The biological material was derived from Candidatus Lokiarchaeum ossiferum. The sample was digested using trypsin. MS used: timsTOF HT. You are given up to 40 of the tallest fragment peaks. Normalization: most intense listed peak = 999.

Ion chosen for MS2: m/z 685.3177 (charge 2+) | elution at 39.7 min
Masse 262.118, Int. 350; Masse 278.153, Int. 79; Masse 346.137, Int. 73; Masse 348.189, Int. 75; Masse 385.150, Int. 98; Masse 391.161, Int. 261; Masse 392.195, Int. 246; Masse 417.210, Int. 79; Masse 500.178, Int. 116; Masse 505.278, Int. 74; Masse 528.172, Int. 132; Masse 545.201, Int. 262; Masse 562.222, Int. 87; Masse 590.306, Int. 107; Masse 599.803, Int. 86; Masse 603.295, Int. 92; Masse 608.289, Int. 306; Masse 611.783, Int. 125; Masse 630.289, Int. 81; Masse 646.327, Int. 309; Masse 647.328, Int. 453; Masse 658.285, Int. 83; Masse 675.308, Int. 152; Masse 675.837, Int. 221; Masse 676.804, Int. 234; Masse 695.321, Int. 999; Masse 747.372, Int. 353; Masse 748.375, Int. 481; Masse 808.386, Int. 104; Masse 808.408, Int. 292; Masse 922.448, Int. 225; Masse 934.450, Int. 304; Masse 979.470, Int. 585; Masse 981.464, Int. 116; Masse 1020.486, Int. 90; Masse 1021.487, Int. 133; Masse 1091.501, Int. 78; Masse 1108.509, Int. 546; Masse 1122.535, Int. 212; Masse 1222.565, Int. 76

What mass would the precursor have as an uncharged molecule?
Mass (neutral) 1368.621 Da, computed as (m/z − 1.00728) × 2.

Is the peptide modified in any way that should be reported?
The answer is no.

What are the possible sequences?
FNEGNISCINMK (firm)

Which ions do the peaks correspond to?
b2 at 262.118, y2 at 278.153, b3 at 391.161, y3 at 392.195, y4 at 505.278, b5-NH3 at 545.201, b5 at 562.222, y5 at 608.289, y11++ at 611.783, b6-NH3 at 658.285, b6 at 675.308, precursor-NH3++ at 676.804, y6 at 695.321, y7 at 808.408, y8 at 922.448, y9 at 979.470, y10 at 1108.509, y11 at 1222.565

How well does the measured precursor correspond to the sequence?
Since the calculated m/z is 685.3156, the error works out to +3.1 ppm.

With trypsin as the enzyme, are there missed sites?
The peptide contains none.